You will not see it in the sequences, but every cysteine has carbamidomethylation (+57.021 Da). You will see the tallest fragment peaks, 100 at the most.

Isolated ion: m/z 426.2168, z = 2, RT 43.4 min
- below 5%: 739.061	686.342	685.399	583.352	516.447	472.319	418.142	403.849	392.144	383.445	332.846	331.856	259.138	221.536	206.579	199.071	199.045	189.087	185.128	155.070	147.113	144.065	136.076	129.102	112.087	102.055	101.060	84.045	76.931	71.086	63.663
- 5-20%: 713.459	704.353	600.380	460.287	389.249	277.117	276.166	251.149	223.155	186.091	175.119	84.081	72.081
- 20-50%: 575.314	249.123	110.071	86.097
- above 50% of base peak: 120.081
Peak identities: 84.045: imm. E-18, 86.097: imm. L/I, 102.055: imm. E, 112.087: imm. R-17, 120.081: imm. F, 175.119: y1, 185.128: internal AI, 249.123: a2, 259.138: y2-17, 276.166: y2, 277.117: b2, 389.249: y3, 392.144: b3, 460.287: y4, 575.314: y5, 686.342: y6-18, 704.353: y6
Ranking:
1. FEDAITR (very strong)
Chemical formula: C37H58N10O13
Calculated monoisotopic mass: 850.4185 Da
Mass error: +0.7 ppm
Explained intensity: 62%
Bond coverage: 6 of 6
From protein: Phosphoenolpyruvate-protein phosphotransferase (BATR1942_04720, A0ABM5LVL8)
Location: 43-49
Precursor neutral mass: 850.419 Da

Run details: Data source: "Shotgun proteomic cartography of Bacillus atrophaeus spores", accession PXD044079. The sample was obtained from Bacillus atrophaeus ATCC 9372. Shotgun proteomics was used to catalogue the proteome of Bacillus atrophaeus spores, a biological indicator used to test decontamination procedures. Four spore protein samples were analysed. Sample conditions: strain: ATCC 9372; material: spores; extract: SDS-PAGE single band, trypsin digest. Protein digestion was performed with trypsin. The mass spectrometer used for acquisition was Q Exactive HF.